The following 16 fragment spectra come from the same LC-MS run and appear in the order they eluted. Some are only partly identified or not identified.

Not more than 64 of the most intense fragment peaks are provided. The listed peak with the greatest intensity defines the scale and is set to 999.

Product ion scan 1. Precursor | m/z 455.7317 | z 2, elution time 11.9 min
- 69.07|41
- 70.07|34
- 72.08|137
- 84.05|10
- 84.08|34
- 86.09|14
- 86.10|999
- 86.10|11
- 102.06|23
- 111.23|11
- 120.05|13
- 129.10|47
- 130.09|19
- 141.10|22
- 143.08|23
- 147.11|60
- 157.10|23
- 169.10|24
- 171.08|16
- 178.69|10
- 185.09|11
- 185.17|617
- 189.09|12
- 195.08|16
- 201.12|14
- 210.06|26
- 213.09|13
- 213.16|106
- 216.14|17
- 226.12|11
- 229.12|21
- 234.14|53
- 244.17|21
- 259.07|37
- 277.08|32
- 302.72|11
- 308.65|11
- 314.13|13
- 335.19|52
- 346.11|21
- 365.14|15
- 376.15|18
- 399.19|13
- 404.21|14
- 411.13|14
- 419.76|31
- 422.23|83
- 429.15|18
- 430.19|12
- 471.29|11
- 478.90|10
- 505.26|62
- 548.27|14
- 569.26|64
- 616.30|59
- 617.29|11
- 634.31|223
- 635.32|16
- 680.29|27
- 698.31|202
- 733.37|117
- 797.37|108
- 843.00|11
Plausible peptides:
1. IVEM[+15.9949]STSK, probability 99%
Fragment annotation: imm(V) 72.08; imm(E-18) 84.05; imm(K-17) 84.08; imm(L/I) 86.10; imm(E) 102.06; y1-18 129.10; y1-17 130.09; y1 147.11; ST-18 internal 171.08; a2 185.17; ST internal 189.09; VE-28 internal 201.12; b2 213.16; y2-18 216.14; VE internal 229.12; y2 234.14; EM[+15.9949]-18 internal 259.07; EM[+15.9949] internal 277.08; y3 335.19; VEM[+15.9949] internal 376.15; y7^2 399.19; y4-18 404.21; y4 422.23; y5-64 505.26; y5 569.26; y6-64 634.31; y6-18 680.29; y6 698.31; y7-64 733.37; y7 797.37

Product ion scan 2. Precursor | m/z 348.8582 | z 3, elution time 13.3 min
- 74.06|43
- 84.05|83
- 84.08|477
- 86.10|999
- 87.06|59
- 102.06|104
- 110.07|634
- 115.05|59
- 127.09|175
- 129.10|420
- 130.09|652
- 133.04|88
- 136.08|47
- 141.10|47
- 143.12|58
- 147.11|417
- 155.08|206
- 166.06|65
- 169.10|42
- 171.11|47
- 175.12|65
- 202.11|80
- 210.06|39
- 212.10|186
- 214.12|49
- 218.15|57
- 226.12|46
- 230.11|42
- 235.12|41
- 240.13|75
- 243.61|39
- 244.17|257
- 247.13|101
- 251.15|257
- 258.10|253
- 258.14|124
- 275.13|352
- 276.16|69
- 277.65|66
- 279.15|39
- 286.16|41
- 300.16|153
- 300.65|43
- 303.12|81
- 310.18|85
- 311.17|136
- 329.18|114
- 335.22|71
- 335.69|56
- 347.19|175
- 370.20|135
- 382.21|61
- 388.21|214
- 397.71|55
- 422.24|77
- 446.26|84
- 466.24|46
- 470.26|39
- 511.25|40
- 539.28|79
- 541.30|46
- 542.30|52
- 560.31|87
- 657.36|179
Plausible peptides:
1. [+42.0106]-NEISLVAEK, probability 95%
Fragment annotation: y1^2 74.06; imm(E-18) 84.05; imm(K-17) 84.08; imm(L/I) 86.10; imm(N) 87.06; imm(E) 102.06; y1-18 129.10; y1-17 130.09; y1 147.11; y2-18 258.14; y2 276.16; VAE internal 300.16; y3-18 329.18; y3 347.19; y4 446.26

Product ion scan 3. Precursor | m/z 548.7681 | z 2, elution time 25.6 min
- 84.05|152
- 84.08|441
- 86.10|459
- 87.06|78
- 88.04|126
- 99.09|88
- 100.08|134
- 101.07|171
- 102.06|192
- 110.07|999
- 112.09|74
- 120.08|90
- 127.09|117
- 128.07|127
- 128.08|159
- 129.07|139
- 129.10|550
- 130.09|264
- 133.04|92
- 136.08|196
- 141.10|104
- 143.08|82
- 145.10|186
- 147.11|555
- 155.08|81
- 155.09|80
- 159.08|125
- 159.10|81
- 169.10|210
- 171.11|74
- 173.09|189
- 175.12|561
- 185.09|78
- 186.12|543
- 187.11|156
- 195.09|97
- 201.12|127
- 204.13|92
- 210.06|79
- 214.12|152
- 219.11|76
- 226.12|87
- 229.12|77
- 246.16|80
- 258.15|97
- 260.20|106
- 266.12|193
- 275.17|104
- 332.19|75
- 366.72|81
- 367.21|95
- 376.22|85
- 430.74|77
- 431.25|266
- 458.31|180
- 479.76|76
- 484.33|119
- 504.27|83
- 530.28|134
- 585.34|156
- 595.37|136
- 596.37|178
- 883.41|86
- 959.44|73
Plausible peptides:
1. NVEYSGATAGK, probability 99%
Fragment annotation: imm(E-18) 84.05; imm(K-17) 84.08; a1 87.06; imm(E) 102.06; y1-18 129.10; y1-17 130.09; imm(Y) 136.08; y1 147.11; a2 186.12; y2-17 187.11; y2 204.13; b2 214.12; y3-17 258.15; y3 275.17; y4 376.22; y6 504.27; y9 883.41

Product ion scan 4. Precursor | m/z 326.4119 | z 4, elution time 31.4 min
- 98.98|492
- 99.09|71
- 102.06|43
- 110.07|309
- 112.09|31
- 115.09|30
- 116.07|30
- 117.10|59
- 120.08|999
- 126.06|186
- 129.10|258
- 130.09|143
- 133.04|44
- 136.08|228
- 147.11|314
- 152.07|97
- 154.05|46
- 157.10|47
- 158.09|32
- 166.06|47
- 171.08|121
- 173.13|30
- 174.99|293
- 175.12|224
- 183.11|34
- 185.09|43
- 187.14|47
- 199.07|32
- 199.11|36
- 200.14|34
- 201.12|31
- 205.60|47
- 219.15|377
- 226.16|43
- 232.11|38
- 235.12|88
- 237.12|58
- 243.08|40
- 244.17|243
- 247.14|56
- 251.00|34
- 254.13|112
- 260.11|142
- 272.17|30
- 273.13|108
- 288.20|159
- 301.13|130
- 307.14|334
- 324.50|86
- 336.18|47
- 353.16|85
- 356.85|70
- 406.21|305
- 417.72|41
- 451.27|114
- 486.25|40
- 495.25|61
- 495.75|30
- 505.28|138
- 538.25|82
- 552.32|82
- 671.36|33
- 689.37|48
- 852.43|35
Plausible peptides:
1. ESPHYHTYLR, probability 99%
Fragment annotation: a1 102.06; imm(H) 110.07; imm(R-17) 112.09; imm(Y) 136.08; y1-17 158.09; y1 175.12; b2-18 199.07; y2 288.20; y5-18^2 336.18; y6-18^2 417.72; y3 451.27; y7-18^2 486.25; y7^2 495.25; y4 552.32; y5-18 671.36; y5 689.37; y6 852.43

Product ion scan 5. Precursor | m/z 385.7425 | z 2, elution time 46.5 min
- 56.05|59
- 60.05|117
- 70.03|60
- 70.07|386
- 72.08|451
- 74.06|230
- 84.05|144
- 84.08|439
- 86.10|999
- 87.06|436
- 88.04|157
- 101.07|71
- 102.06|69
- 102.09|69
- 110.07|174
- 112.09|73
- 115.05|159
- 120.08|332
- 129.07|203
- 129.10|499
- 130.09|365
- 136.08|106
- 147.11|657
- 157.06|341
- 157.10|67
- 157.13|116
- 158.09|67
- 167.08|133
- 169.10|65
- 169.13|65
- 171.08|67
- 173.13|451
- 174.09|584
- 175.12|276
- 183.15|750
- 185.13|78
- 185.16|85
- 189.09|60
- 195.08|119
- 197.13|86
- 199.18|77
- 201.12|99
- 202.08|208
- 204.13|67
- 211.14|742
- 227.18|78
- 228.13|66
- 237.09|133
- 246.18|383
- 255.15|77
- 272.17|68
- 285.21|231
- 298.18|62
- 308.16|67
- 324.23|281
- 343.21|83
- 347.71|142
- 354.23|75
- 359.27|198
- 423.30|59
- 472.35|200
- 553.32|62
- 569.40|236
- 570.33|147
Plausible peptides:
1. NSPLIVK, probability 98%
Fragment annotation: imm(S) 60.05; imm(P) 70.07; imm(V) 72.08; imm(K-17) 84.08; imm(L/I) 86.10; a1 87.06; y1-18 129.10; y1-17 130.09; y1 147.11; a2 174.09; b2 202.08; y2 246.18; y5^2 285.21; SPL internal 298.18; PLI internal 324.23; y3 359.27; PLIV internal 423.30; y4 472.35; y5 569.40

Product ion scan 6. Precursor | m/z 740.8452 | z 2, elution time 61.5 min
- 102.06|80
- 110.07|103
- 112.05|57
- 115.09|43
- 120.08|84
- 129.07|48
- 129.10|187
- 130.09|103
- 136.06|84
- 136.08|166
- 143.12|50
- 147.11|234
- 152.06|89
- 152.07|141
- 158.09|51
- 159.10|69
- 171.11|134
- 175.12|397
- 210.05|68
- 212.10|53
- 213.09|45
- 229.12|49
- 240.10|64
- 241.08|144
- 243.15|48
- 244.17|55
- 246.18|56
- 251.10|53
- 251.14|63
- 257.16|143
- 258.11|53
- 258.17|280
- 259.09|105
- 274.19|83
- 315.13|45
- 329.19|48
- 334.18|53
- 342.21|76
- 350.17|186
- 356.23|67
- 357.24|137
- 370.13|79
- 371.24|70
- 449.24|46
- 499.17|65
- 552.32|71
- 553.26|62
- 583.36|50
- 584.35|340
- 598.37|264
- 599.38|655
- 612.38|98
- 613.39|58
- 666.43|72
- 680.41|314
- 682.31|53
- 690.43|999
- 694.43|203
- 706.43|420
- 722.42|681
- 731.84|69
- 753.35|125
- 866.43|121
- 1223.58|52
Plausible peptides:
1. QEEEVIAENYEK, probability 99%
Fragment annotation: imm(E) 102.06; y1-18 129.10; y1-17 130.09; imm(Y) 136.08; y1 147.11; b2-18 240.10; b2-17 241.08; b2 258.11; b3-17 370.13; b4-17 499.17; y4 553.26; y5 682.31; p-18^2 731.84; y6 753.35; y7 866.43; y10 1223.58

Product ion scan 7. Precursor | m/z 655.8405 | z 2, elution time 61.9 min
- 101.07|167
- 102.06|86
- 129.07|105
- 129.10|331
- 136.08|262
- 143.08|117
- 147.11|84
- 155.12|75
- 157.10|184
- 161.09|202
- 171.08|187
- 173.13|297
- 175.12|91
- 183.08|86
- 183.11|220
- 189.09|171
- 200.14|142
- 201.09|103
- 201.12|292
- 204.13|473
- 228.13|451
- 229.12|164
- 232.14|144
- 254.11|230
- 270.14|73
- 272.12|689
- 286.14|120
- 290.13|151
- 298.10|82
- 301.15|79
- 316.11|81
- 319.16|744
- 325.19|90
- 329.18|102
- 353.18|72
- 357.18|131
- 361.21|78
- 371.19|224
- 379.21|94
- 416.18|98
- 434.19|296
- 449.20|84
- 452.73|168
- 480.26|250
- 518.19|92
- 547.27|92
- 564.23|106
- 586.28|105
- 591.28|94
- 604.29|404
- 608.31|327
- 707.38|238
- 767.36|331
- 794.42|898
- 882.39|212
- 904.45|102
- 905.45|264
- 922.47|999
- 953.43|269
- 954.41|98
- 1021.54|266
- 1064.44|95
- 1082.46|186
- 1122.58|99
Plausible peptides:
1. TSTVQSVQTFGR, probability 99%
Fragment annotation: imm(Q) 101.07; a2 161.09; b2-18 171.08; TV-28 internal 173.13; y1 175.12; TV-18 internal 183.11; b2 189.09; VQ-28 internal 200.14; TV internal 201.12; VQ internal 228.13; y2 232.14; b3-18 272.12; b3 290.13; TVQ internal 329.18; b4-18 371.19; y3 379.21; y8-18^2 452.73; y4 480.26; b6-18 586.28; y5-17 591.28; b6 604.29; y5 608.31; y6 707.38; y7 794.42; y8-18 904.45; y8-17 905.45; y8 922.47; y9 1021.54; y10 1122.58

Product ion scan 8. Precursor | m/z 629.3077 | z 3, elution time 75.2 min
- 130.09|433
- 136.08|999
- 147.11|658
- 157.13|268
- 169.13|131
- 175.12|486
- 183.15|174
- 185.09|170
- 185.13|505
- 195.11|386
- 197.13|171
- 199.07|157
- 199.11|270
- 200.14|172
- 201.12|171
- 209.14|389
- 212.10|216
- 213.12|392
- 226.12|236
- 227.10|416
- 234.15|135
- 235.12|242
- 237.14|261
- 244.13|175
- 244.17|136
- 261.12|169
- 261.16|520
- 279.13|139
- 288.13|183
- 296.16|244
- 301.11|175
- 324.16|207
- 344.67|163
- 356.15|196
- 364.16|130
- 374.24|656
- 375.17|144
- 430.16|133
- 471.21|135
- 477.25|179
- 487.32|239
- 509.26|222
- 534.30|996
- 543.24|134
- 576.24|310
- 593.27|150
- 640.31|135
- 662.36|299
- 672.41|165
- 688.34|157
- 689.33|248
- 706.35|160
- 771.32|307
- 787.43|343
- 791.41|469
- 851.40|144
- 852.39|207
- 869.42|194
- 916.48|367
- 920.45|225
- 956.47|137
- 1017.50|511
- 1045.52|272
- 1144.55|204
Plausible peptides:
1. QTPHELYPEEQPYVR, probability 99%
Fragment annotation: imm(Y) 136.08; y1 175.12; b2-18 212.10; b5-18^2 288.13; b6-18^2 344.67; PEE internal 356.15; PHE internal 364.16; PHEL internal 477.25; y8^2 509.26; y4 534.30; b5-17 576.24; b5 593.27; y5 662.36; b6-18 688.34; b6-17 689.33; b6 706.35; y6 791.41; b7-18 851.40; b7-17 852.39; b7 869.42; y7 920.45; y8 1017.50

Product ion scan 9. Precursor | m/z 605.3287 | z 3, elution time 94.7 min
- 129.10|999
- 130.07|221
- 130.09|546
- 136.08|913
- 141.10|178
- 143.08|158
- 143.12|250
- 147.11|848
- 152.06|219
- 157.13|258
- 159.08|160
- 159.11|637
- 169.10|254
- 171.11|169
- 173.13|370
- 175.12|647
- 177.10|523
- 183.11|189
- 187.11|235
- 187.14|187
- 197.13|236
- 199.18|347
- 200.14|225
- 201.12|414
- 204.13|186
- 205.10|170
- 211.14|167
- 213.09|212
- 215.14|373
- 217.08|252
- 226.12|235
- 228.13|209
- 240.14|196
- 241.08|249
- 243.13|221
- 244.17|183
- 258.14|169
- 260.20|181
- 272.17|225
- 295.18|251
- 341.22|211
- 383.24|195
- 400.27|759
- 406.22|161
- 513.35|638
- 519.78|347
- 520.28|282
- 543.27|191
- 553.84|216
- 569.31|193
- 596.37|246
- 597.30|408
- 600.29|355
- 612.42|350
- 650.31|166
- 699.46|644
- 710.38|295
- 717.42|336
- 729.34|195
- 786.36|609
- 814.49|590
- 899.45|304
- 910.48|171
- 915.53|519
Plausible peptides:
1. KGDGEIEGLTDSVLPRK, probability 99%
Fragment annotation: y1-18 129.10; y1-17 130.09; y1 147.11; b2-17 169.10; y6-18^2 341.22; y3-17 383.24; y3 400.27; y4 513.35; b6 600.29; y5 612.42; y6 699.46; b7 729.34; b8 786.36; y7 814.49; b9 899.45; y8 915.53

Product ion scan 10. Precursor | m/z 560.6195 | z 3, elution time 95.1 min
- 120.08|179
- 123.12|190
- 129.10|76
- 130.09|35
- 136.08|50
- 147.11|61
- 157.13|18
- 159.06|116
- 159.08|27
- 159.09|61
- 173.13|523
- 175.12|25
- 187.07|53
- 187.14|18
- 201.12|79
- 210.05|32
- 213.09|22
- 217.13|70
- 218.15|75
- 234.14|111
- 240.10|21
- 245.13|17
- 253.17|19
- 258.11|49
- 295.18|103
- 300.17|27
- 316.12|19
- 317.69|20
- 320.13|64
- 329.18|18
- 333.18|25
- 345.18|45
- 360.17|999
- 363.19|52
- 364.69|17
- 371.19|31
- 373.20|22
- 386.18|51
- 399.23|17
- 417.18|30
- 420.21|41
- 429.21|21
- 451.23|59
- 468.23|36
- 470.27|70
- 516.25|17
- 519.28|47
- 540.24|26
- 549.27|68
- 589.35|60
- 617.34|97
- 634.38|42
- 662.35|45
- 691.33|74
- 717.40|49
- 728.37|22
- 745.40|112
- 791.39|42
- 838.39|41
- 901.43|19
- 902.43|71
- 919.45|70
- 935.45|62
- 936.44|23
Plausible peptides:
1. LREAFQPFGDVSDAK, probability 99%
Fragment annotation: imm(F) 120.08; y1-18 129.10; y1-17 130.09; y1 147.11; y2-17 201.12; y2 218.15; b2-17 253.17; b5-18^2 300.17; y3 333.18; b6-17^2 364.69; b6^2 373.20; b3 399.23; PFGD internal 417.18; y4 420.21; y9^2 468.23; b4 470.27; PFGDV internal 516.25; y5 519.28; a5 589.35; b5 617.34; y7 691.33; a6 717.40; b6-17 728.37; b6 745.40; y8 838.39; y9 935.45

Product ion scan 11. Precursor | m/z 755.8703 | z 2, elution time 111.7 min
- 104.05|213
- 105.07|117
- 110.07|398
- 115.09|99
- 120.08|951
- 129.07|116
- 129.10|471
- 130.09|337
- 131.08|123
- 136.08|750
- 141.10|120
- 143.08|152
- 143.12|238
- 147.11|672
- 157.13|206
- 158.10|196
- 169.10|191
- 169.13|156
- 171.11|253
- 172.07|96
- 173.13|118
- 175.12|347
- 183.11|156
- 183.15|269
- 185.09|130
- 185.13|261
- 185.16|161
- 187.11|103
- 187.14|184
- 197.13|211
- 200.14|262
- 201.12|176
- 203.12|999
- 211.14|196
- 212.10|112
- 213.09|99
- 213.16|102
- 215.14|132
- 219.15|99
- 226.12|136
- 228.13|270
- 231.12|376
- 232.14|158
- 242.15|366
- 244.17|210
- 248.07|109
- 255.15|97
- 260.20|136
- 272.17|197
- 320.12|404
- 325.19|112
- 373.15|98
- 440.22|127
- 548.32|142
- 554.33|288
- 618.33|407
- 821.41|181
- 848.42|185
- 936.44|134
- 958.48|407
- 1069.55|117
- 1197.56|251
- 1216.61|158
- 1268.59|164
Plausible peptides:
1. MVFGDLTEPM[+15.9949]QVK, probability 90%
Fragment annotation: imm(M) 104.05; imm(F) 120.08; y1-18 129.10; y1-17 130.09; y1 147.11; a2 203.12; b2 231.12; FGD internal 320.12; PM[+15.9949]Q internal 373.15; y5-64 554.33; y5 618.33; y7 848.42; y10-64 1069.55

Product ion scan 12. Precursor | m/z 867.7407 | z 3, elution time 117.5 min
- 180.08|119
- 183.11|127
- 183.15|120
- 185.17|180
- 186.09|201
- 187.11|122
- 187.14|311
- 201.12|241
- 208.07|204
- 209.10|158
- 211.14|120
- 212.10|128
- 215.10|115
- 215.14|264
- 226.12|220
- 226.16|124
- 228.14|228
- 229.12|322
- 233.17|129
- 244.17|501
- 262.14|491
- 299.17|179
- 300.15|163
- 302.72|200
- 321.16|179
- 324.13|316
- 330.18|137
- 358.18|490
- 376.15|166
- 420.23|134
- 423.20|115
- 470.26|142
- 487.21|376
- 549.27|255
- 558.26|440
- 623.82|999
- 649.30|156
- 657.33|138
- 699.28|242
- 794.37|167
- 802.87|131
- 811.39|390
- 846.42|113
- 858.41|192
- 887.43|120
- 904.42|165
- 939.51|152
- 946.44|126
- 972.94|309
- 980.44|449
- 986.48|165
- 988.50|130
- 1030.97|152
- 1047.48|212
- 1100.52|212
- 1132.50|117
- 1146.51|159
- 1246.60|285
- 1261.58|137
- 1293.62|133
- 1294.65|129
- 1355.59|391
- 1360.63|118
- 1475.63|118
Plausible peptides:
1. [-17.0265]-QFVEAVHADPYDPNREQNFVDK, probability 90%
Fragment annotation: y2 262.14; VEA internal 300.15; HAD internal 324.13; a3 330.18; b3 358.18; DPY internal 376.15; VHAD internal 423.20; b4 487.21; b5 558.26; y10^2 623.82; b6 657.33; b7 794.37; y13-17^2 802.87; y13^2 811.39; y15^2 904.42; y16^2 972.94; b9 980.44; b18^2 1047.48; y10 1246.60; b12 1355.59

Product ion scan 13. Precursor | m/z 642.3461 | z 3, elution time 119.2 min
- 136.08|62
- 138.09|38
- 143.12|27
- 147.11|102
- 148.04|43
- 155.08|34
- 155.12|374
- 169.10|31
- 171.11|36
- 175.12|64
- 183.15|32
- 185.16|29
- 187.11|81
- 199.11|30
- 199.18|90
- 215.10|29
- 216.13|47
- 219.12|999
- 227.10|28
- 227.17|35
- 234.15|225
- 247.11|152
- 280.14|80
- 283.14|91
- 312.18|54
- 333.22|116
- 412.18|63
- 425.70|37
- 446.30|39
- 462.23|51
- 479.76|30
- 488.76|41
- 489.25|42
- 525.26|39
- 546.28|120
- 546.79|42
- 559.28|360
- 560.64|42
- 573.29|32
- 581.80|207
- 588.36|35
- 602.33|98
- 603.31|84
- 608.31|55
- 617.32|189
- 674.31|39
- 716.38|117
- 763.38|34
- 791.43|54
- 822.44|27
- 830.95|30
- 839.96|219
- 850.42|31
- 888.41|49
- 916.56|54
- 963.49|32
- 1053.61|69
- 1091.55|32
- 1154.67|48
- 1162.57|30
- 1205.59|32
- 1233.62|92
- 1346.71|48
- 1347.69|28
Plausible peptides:
1. M[+15.9949]VPGQELTHSIQAAIVSK, probability 99%
Fragment annotation: y1 147.11; y2-18 216.13; a2 219.12; y2 234.15; b2 247.11; PGQ internal 283.14; y3 333.22; y4 446.30; PGQEL internal 525.26; y15^2 791.43; y16-18^2 830.95; y16^2 839.96; y9 916.56; y10 1053.61; y11 1154.67

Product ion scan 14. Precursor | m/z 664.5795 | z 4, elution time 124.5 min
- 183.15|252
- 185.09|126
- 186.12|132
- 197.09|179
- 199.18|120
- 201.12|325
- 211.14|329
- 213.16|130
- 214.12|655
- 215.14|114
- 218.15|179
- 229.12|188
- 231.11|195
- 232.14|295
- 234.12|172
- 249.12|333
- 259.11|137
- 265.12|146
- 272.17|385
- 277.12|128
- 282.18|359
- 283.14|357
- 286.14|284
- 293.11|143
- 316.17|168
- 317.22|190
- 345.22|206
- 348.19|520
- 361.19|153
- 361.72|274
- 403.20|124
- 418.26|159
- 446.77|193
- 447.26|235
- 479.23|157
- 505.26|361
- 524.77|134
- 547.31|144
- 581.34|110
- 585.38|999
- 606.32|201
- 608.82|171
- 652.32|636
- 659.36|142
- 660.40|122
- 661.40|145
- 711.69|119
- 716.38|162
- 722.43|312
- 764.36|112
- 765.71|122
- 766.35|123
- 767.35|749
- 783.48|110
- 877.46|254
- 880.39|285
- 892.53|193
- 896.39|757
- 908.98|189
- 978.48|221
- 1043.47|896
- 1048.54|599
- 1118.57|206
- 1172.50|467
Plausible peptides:
1. VNFYEGEPSHDIM[+15.9949]IDGIHPTIVR, probability 90%
Fragment annotation: a2 186.12; b2-17 197.09; b2 214.12; b3 361.19; y6^2 361.72; y7^2 418.26; y8^2 446.77; y5 585.38; y16^3 606.32; y6 722.43; y20^3 765.71; y8 892.53; y16^2 908.98
Probably co-isolated: GVEFEDFC[+57.0215]LGR (2+, m/z 664.80): y2 232.14; b3 286.14; y3 345.22; y4 505.26; y5 652.32; y6 767.35; y7 896.39; y8 1043.47; y9 1172.50

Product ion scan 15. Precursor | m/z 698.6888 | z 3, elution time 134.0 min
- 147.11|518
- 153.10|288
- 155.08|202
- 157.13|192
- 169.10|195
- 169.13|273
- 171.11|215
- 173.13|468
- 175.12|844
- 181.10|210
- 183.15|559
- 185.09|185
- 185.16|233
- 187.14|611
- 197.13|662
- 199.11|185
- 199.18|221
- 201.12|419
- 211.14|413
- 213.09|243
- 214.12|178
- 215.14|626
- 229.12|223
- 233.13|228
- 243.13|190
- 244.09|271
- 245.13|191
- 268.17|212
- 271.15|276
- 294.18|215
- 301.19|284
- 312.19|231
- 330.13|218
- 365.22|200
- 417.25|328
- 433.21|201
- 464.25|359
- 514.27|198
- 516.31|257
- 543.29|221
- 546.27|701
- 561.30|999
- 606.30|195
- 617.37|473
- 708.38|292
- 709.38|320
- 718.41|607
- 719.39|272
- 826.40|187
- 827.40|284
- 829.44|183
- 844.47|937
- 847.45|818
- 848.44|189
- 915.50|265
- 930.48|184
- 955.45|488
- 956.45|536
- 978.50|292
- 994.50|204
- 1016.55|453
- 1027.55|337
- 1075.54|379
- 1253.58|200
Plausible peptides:
1. LTVNM[+15.9949]TIETPMETTVLER, probability 75%
2. LTVNMTIETPM[+15.9949]ETTVLER, probability 20%
The fragments leave the site open.
Fragment annotation (first sequence): y1 175.12; a2 187.14; b2-18 197.13; b2 215.14; y3 417.25; y4 516.31; y5 617.37; y6 718.41; y7-18 829.44; y7 847.45; y8 978.50; y9 1075.54

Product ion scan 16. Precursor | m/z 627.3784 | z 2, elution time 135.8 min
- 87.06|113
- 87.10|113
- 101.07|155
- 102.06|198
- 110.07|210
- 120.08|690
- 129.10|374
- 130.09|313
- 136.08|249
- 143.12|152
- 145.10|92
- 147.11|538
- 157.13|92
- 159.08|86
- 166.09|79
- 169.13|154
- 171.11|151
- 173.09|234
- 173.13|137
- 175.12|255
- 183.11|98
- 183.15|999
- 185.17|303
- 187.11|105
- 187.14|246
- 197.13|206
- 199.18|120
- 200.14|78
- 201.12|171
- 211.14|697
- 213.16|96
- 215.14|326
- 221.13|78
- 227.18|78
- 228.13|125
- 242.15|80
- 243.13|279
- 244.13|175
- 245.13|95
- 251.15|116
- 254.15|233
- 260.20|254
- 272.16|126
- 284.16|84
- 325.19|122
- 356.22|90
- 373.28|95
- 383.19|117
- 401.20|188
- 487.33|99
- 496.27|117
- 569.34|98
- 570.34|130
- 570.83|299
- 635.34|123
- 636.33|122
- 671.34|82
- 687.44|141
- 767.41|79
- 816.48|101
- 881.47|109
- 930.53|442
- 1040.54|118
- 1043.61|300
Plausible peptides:
1. LPLNESLNLLK, probability 99%
Fragment annotation: imm(N) 87.06; imm(E) 102.06; y1-18 129.10; y1-17 130.09; y1 147.11; a2 183.15; b2 211.14; y2 260.20; PLN internal 325.19; y3 373.28; y4 487.33; y10^2 570.83; b6-18 636.33; y6 687.44; y7 816.48; b8 881.47; y8 930.53; y9 1043.61

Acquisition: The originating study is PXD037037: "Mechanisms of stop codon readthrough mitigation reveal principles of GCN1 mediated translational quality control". Species in the dataset: Caenorhabditis elegans and Homo sapiens. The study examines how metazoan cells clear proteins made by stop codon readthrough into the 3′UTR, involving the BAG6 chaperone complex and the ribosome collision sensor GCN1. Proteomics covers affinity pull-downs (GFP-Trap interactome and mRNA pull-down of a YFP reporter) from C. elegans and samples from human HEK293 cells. Proteins were proteolysed with trypsin. Recorded with HCD fragmentation (instrument: Q Exactive HF).